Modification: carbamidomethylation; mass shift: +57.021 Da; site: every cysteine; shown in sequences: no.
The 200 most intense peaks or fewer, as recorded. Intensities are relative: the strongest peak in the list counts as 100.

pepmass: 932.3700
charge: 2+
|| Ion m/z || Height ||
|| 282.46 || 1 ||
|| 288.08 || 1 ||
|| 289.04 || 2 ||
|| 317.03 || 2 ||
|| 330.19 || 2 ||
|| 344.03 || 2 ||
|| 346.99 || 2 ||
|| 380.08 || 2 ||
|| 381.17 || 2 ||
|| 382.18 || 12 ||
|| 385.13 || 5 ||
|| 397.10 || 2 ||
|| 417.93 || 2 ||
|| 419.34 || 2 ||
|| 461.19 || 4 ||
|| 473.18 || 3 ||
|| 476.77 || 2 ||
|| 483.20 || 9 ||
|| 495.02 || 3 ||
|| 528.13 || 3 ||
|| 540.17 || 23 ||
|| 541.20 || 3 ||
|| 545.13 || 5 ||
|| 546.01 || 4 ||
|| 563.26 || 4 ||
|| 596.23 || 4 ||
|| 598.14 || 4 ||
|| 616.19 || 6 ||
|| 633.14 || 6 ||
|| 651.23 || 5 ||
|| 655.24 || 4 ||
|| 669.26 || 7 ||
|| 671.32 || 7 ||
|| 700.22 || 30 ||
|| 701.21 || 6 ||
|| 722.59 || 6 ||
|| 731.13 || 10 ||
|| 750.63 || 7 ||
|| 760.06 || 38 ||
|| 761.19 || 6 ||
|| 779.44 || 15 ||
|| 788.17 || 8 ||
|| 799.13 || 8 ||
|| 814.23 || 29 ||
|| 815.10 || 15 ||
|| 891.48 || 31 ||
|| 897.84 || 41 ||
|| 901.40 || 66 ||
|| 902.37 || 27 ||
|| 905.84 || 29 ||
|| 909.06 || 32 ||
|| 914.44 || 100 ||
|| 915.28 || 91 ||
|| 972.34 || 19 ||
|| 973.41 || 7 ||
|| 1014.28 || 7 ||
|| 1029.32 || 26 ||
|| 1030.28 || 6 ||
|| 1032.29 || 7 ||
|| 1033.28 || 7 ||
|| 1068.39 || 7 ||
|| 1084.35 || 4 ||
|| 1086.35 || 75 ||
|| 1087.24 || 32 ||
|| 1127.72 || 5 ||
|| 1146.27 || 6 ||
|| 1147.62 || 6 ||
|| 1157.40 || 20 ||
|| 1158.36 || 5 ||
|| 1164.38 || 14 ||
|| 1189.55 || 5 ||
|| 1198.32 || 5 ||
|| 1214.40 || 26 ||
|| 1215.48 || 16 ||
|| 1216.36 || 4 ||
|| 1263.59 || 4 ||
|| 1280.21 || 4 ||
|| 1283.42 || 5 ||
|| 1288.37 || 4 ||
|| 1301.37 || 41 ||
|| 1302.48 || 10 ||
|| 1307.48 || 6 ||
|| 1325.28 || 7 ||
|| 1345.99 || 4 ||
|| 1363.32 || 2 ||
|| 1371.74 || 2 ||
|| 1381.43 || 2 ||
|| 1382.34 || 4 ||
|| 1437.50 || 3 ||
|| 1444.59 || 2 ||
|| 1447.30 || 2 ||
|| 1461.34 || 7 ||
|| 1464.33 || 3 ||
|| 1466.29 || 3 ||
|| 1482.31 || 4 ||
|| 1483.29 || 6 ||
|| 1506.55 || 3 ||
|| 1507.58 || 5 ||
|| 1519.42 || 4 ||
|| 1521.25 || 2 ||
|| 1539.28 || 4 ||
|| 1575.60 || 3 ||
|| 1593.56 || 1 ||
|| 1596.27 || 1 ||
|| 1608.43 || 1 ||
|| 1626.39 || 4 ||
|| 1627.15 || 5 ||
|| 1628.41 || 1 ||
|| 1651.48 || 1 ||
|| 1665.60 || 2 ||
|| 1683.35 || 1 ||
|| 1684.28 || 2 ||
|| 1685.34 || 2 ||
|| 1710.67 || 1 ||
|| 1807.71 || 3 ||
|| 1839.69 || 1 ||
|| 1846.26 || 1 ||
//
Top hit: SGGSGGCSGAGGASNCGTGSGR[+6.0201]
Estimated probability: 99%
Modified residues: a heavy SILAC label on R22; Formula: C59[13C]6H108N28O32S2; Error: -3.9 ppm; Bond coverage: 15 of 21; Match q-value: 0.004; Source protein: Signal peptidase complex subunit 2 (SPCS2, Q15005); Position in protein: 11-32; Neutral mass: 1862.725 Da
Peak identities:
289.04 b4
382.18 y4
385.13 b6-H2O
483.20 y5
540.17 y6
541.20 y6 M+1
545.13 b7-H2O
651.23 y15^2
700.22 y7
701.21 y7 M+1
731.13 y16^2
760.06 y17^2 or b10-H2O
779.44 y18-H2O^2
788.17 y18^2
814.23 y8
815.10 y8 M+1
901.40 y9
902.37 y9 M+1
972.34 y10
973.41 y10 M+1
1029.32 y11
1030.28 y11 M+1
1032.29 b14-H2O
1068.39 y12-H2O
1086.35 y12
1087.24 y12 M+1
1146.27 b15-H2O
1157.40 y13
1158.36 y13 M+1
1164.38 b15
1214.40 y14
1215.48 y14 M+1
1283.42 y15-H2O
1301.37 y15
1302.48 y15 M+1
1363.32 b17-H2O
1381.43 b17
1464.33 b18-H2O
1482.31 b18
1575.60 y18
1608.43 b20-H2O
1626.39 b20

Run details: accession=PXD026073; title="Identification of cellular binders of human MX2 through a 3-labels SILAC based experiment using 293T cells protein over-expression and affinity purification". Sample species: Homo sapiens. Experimental condition: strain: 293T; material: cell lysate; extract: streptavidin affinity purification. Proteins were subjected to digestion with trypsin. What were the spectra measured on? LTQ Orbitrap Velos. Expect fragment mass errors of up to 0.5 m/z.